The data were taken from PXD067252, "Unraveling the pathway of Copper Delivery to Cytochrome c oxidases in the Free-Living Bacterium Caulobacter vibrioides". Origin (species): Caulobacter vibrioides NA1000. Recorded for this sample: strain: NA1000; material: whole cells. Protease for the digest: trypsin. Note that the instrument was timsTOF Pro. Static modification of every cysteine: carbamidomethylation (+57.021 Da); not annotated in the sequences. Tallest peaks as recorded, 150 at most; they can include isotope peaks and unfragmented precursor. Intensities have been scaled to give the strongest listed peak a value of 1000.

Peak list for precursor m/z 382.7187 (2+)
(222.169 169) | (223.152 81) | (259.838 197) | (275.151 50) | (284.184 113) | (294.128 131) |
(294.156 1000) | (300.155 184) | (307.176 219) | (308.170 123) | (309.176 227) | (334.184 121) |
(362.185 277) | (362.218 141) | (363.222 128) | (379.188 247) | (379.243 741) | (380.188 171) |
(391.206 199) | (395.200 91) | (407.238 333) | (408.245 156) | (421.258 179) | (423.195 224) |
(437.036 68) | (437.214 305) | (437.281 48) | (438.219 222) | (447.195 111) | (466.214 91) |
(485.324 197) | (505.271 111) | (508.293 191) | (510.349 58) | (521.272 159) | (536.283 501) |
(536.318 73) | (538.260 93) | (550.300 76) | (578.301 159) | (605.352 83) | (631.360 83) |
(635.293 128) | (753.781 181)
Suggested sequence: VGHIELP
Estimated probability: 75%
Precursor neutral mass: 763.423 Da
Interpreted peaks: 294.156 [b3] | 308.170 [int(GHI)] | 379.243 [a4] | 407.238 [b4] | 408.245 [b4 M+1] | 437.214 [int(GHIE)] | 536.283 [b5] | 631.360 [b6-H2O]